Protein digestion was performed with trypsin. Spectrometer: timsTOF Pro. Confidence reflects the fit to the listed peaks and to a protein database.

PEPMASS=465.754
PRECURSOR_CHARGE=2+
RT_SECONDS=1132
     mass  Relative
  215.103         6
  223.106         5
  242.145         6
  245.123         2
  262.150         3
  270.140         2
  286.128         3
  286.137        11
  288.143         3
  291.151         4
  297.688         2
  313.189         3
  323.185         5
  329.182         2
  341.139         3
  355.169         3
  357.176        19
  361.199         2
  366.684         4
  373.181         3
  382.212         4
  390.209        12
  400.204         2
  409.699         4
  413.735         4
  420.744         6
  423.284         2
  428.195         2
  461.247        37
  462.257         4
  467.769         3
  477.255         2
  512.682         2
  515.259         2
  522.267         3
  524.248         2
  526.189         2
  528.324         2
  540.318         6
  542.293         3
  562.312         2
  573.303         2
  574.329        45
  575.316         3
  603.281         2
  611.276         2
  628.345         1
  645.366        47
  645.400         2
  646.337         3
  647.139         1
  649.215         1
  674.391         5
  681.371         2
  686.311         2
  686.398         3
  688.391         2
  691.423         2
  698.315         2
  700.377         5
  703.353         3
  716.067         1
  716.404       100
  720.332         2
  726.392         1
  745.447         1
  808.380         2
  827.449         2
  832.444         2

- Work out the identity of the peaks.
  262.150 y2 +SR, 390.209 y3 +Q, 461.247 y4 +A, 574.329 y5 +I, 645.366 y6 +A, 323.185 y6^2, 716.404 y7 +A, 215.103 b2 +DV, 286.137 b3 +A, 357.176 b4 +A, 245.123 y2-NH3, 373.181 y3-NH3, 628.345 y6-NH3, 329.182 a4

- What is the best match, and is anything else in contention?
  {"DVAAIAQSR": "99%"}

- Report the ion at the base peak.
  At m/z 716.404 the ion is y7, which denotes the last 7 residues (AAIAQSR), charge 1+.

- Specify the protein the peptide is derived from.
  SURF1-like protein (CCNA_01847, A0A0H3CAG2), residues 168 to 176.

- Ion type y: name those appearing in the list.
  y2, y3, y4, y5, y6 and y7.

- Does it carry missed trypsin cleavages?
  None present.